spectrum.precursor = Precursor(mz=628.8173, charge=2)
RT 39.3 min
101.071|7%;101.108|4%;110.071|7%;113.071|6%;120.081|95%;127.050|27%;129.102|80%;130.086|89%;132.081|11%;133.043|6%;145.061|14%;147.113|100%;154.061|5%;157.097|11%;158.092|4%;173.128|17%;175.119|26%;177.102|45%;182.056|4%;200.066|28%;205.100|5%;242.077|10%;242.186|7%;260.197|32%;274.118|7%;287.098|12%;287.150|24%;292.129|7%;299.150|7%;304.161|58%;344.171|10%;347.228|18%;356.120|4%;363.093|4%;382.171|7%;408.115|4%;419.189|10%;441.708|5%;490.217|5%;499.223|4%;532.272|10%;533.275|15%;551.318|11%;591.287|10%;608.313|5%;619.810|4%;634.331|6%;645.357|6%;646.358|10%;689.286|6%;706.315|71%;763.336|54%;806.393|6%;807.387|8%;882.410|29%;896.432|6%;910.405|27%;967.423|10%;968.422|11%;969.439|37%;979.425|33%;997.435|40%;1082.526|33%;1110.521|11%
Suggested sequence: (cam)-FRTEDGFSLK
Estimated probability: 65%
Neutral mass: 1255.620 Da
Peak assignments:
* 147.11 = y1
* 260.20 = y2
* 347.23 = y3
* 551.32 = y5
* 896.43 = y8
* 591.29 = b4
* 706.32 = b5
* 763.34 = b6
* 382.17 = b6²⁺
* 910.41 = b7
* 997.44 = b8
* 499.22 = b8²⁺
* 1110.52 = b9
* 129.10 = y1-H2O
* 130.09 = y1-NH3
* 242.19 = y2-H2O
* 344.17 = b2-NH3
* 689.29 = b5-NH3
* 979.43 = b8-H2O
* 490.22 = b8-H2O²⁺
* 177.10 = a1
* 882.41 = a7
* 969.44 = a8
* 1082.53 = a9
* 619.81 = p-H2O²⁺
* 274.12 = int GFS-H2O
* 292.13 = int GFS
* 101.11 = imm(K)
* 120.08 = imm(F)

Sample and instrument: The sample derives from Mus musculus. The study used heparin affinity proteomics to identify heparin-binding proteins in pancreas and plasma of normal mice and mice with caerulein-induced acute pancreatitis. This dataset covers the heparin-bound fraction of plasma from normal mice and mice with acute pancreatitis. Sample conditions: strain: CD1; material: plasma; extract: heparin-bound fraction; health: normal pancreas. Digested with trypsin. Note that the instrument was Q Exactive.